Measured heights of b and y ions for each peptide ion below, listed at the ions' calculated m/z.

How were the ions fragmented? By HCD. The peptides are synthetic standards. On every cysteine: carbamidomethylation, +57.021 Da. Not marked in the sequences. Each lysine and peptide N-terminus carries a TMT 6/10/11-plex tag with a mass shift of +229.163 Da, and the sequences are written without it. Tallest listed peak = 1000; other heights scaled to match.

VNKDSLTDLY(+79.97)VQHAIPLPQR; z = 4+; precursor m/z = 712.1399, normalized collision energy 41
175.119 ... 310 "y1"
329.239 ... 70 "b1"
400.230 ... 200 "y3"
458.287 ... 200 "b4++"
501.803 ... 70 "b5++"
558.345 ... 130 "b6++"
608.869 ... 140 "b7++"
610.367 ... 850 "y5"
666.382 ... 1000 "b8++"
684.690 ... 70 "b13+++"
722.924 ... 620 "b9++"
723.451 ... 410 "y6"
794.488 ... 250 "y7"
844.439 ... 450 "b10++"
893.973 ... 260 "b11++"
931.547 ... 210 "y8"
958.003 ... 130 "b12++"
1059.606 ... 70 "y9"

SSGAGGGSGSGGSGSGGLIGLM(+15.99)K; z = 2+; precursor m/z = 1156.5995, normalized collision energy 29
317.202 ... 230 "b1"
376.276 ... 1000 "y1"
404.234 ... 210 "b2"
461.256 ... 160 "b3"
523.311 ... 360 "y2"
532.293 ... 370 "b4"
589.314 ... 220 "b5"
636.395 ... 100 "y3"
646.336 ... 160 "b6"
693.417 ... 740 "y4"
703.357 ... 130 "b7"
790.389 ... 260 "b8"
806.501 ... 220 "y5"
847.411 ... 150 "b9"
934.443 ... 340 "b10"
991.464 ... 170 "b11"
998.502 ... 120 "y22++"
1033.628 ... 140 "y8"
1048.486 ... 170 "b12"
1192.539 ... 150 "b14"
1279.571 ... 170 "b15"
1336.593 ... 120 "b16"
1393.614 ... 220 "b17"
1506.698 ... 410 "b18"
1619.782 ... 520 "b19"
1676.804 ... 170 "b20"
1789.888 ... 250 "b21"

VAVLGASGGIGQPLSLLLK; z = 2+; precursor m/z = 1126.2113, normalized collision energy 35
329.239 ... 460 "b1"
376.276 ... 640 "y1"
400.276 ... 770 "b2"
489.360 ... 440 "y2"
499.344 ... 1000 "b3"
602.444 ... 380 "y3"
612.428 ... 640 "b4"
669.450 ... 430 "b5"
715.528 ... 190 "y4"
740.487 ... 420 "b6"
802.560 ... 320 "y5"
827.519 ... 280 "b7"
884.540 ... 120 "b8"
915.644 ... 30 "y6"
941.562 ... 390 "b9"
1012.697 ... 1000 "y7"
1054.646 ... 340 "b10"
1111.667 ... 190 "b11"
1140.755 ... 70 "y8"
1197.777 ... 380 "y9"
1239.726 ... 610 "b12"
1310.861 ... 70 "y10"
1367.882 ... 100 "y11"
1424.904 ... 190 "y12"
1449.863 ... 80 "b14"
1511.936 ... 210 "y13"
1536.895 ... 60 "b15"
1582.973 ... 80 "y14"
1639.994 ... 290 "y15"
1649.979 ... 50 "b16"
1753.078 ... 170 "y16"
1763.063 ... 70 "b17"
1852.147 ... 50 "y17"
1876.147 ... 50 "b18"
1923.184 ... 80 "y18"

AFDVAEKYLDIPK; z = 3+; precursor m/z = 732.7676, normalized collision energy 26
301.207 ... 20 "b1"
376.276 ... 20 "y1"
473.328 ... 110 "y2"
563.303 ... 70 "b3"
586.413 ... 150 "y3"
610.358 ... 20 "b7++"
662.371 ... 20 "b4"
667.926 ... 30 "y7++"
691.890 ... 40 "b8++"
701.440 ... 50 "y4"
732.447 ... 1000 "y8++"
748.432 ... 60 "b9++"
767.966 ... 20 "y9++"
805.945 ... 270 "b10++"
814.524 ... 10 "y5"
817.500 ... 90 "y10++"
862.487 ... 80 "b11++"
948.548 ... 20 "y12++"
977.587 ... 10 "y6"

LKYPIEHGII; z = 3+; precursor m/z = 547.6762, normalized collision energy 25
245.186 ... 133 "y2"
432.291 ... 133 "b3++"
439.266 ... 133 "y4"
537.360 ... 267 "b5++"
601.881 ... 1000 "b6++"
670.411 ... 533 "b7++"
698.921 ... 600 "b8++"
755.463 ... 67 "b9++"

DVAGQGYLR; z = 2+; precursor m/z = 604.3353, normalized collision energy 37
175.119 ... 690 "y1"
288.203 ... 70 "y2"
345.197 ... 660 "b1"
444.266 ... 300 "b2"
451.266 ... 40 "y3"
508.288 ... 80 "y4"
515.303 ... 370 "b3"
572.324 ... 310 "b4"
636.346 ... 40 "y5"
693.368 ... 200 "y6"
700.383 ... 350 "b5"
757.404 ... 1000 "b6"
764.405 ... 360 "y7"
863.473 ... 920 "y8"
920.468 ... 470 "b7"
1033.552 ... 170 "b8"

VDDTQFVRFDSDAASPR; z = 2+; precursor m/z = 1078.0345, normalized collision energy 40
175.119 ... 270 "y1"
272.172 ... 230 "y2"
329.239 ... 140 "b1"
359.204 ... 80 "y3"
430.241 ... 70 "y4"
444.266 ... 300 "b2"
501.278 ... 1000 "y5"
559.292 ... 470 "b3"
616.305 ... 50 "y6"
660.340 ... 110 "b4"
703.337 ... 330 "y7"
726.870 ... 60 "b10++"
770.386 ... 40 "b11++"
788.399 ... 310 "b5"
798.892 ... 170 "y14++"
818.364 ... 40 "y8"
827.899 ... 80 "b12++"
856.405 ... 50 "y15++"
935.467 ... 180 "b6"
965.432 ... 70 "y9"
1034.536 ... 70 "b7"
1452.732 ... 60 "b10"

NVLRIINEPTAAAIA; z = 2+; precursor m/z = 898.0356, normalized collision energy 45
203.139 ... 210 "y2"
344.213 ... 531 "b1"
443.282 ... 629 "b2"
526.843 ... 395 "b7++"
556.366 ... 481 "b3"
591.364 ... 926 "b8++"
639.890 ... 766 "b9++"
690.414 ... 1000 "b10++"
725.933 ... 593 "b11++"
726.433 ... 247 "y14++"
761.451 ... 148 "b12++"
938.635 ... 74 "b6"
1052.678 ... 99 "b7"
1181.720 ... 247 "b8"
1379.821 ... 74 "b10"
1450.858 ... 62 "b11"

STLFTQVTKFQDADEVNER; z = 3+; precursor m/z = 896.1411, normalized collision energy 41
175.119 ... 810 "y1"
304.162 ... 110 "y2"
317.202 ... 480 "b1"
418.204 ... 90 "y3"
418.250 ... 660 "b2"
517.273 ... 390 "y4"
531.334 ... 790 "b3"
646.315 ... 1000 "y5"
678.402 ... 540 "b4"
732.945 ... 100 "b9++"
779.450 ... 320 "b5"
790.399 ... 60 "y11++"
806.479 ... 70 "b10++"
832.380 ... 770 "y7"
840.923 ... 40 "y12++"
870.508 ... 50 "b11++"
907.509 ... 310 "b6"
928.022 ... 80 "b12++"
947.406 ... 130 "y8"
1006.577 ... 100 "b7"
1021.054 ... 70 "b14++"
1075.465 ... 80 "y9"
1222.533 ... 110 "y10"
1579.791 ... 50 "y11"

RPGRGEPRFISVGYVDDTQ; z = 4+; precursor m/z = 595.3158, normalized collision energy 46
147.076 ... 1000 "y1"
248.124 ... 195 "y2"
348.727 ... 65 "b4++"
377.238 ... 39 "b5++"
379.226 ... 78 "b8+++"
386.271 ... 195 "b1"
428.249 ... 52 "b9+++"
441.759 ... 221 "b6++"
465.944 ... 39 "b10+++"
490.285 ... 13 "b7++"
494.955 ... 91 "b11+++"
527.977 ... 104 "b12+++"
540.346 ... 39 "b3"
546.984 ... 442 "b13+++"
568.336 ... 26 "b8++"
601.339 ... 169 "b14+++"
634.362 ... 39 "b15+++"
672.704 ... 91 "b16+++"
696.447 ... 13 "b4"
698.412 ... 13 "b10++"
711.046 ... 26 "b17+++"
741.928 ... 26 "b11++"
791.462 ... 39 "b12++"
819.973 ... 182 "b13++"
882.511 ... 39 "b6"
901.505 ... 39 "b14++"

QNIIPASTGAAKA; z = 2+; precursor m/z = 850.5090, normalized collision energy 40
447.313 ... 210 "y2"
518.350 ... 160 "y3"
585.356 ... 1000 "b3"
589.387 ... 60 "y4"
646.409 ... 130 "y5"
698.440 ... 290 "b4"
747.456 ... 70 "y6"
795.493 ... 10 "b5"
805.985 ... 10 "b12++"
834.488 ... 100 "y7"
866.530 ... 20 "b6"
905.525 ... 40 "y8"
953.562 ... 20 "b7"
1002.578 ... 360 "y9"
1111.631 ... 10 "b9"
1115.662 ... 30 "y10"
1182.668 ... 10 "b10"
1253.705 ... 10 "b11"

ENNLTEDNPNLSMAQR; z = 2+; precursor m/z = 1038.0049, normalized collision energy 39
175.119 ... 400 "y1"
303.178 ... 70 "y2"
359.213 ... 370 "b1"
374.215 ... 110 "y3"
473.256 ... 300 "b2"
505.255 ... 110 "y4"
587.299 ... 500 "b3"
592.287 ... 150 "y5"
700.383 ... 300 "b4"
705.371 ... 100 "y6"
801.430 ... 170 "b5"
916.467 ... 460 "y8"
930.473 ... 150 "b6"
1030.510 ... 1000 "y9"
1045.500 ... 490 "b7"
1145.537 ... 150 "y10"
1159.543 ... 350 "b8"
1274.579 ... 140 "y11"
1370.639 ... 50 "b10"
1375.627 ... 210 "y12"

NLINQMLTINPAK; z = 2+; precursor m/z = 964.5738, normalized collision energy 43
344.213 ... 1000 "b1"
376.276 ... 490 "y1"
447.313 ... 70 "y2"
457.297 ... 870 "b2"
544.366 ... 720 "y3"
570.381 ... 400 "b3"
658.409 ... 260 "y4"
684.424 ... 280 "b4"
771.493 ... 60 "y5"
812.483 ... 320 "b5"
872.540 ... 60 "y6"
943.523 ... 180 "b6"
985.624 ... 30 "y7"
1056.607 ... 100 "b7"
1116.665 ... 10 "y8"
1157.655 ... 50 "b8"
1384.782 ... 10 "b10"